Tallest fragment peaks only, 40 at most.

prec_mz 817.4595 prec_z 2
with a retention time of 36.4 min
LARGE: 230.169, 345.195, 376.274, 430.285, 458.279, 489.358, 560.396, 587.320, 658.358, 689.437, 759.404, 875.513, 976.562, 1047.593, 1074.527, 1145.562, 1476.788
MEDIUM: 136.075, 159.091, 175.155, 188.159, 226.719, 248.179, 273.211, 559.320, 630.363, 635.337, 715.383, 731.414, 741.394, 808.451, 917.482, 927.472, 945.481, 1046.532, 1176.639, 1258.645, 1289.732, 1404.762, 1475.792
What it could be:
- (+229.16)-DIEATWEALK(+229.16): almost certain, 99%
Calculated monoisotopic mass: 1632.9129 Da | Precursor mass error: -5.2 ppm | Matched intensity: 86% | Bonds covered: 9 of 9
Assignments: 376.274 y1; 489.358 y2; 560.396 y3; 689.437 y4; 875.513 y5; 976.562 y6; 1047.593 y7; 1176.639 y8; 1289.732 y9; 345.195 b1; 458.279 b2; 587.320 b3; 658.358 b4; 759.404 b5; 945.481 b6; 1074.527 b7; 1145.562 b8; 1258.645 b9; 741.394 b5-H2O; 927.472 b6-H2O; 430.285 a2; 559.320 a3; 630.363 a4; 731.414 a5; 917.482 a6; 1046.532 a7; 808.451 prec-H2O^2; 159.091 immonium W; 230.169 whole tag

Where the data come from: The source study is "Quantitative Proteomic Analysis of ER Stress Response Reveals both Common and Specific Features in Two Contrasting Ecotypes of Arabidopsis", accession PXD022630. The sample was taken from Arabidopsis thaliana. The study compares the proteome response to endoplasmic reticulum stress, induced by tunicamycin, in seedlings of two Arabidopsis ecotypes (Col and Ler) differing in stress sensitivity, with a bzip28 bzip60 double mutant in the Col background as a further control. Untreated and treated seedlings were analysed in three biological replicates using TMT isobaric labelling, so each run holds a mix of conditions. Whole 9-day-old seedlings treated 12 h with 5 µg/mL tunicamycin or untreated; urea lysis, TCA precipitation, trypsin digestion, TMT labelling, high-pH reverse-phase fractionation, nanoLC-MS/MS on Q Exactive Plus. Sample conditions: material: whole seedlings. Proteins were subjected to digestion with trypsin. Fragmented by HCD.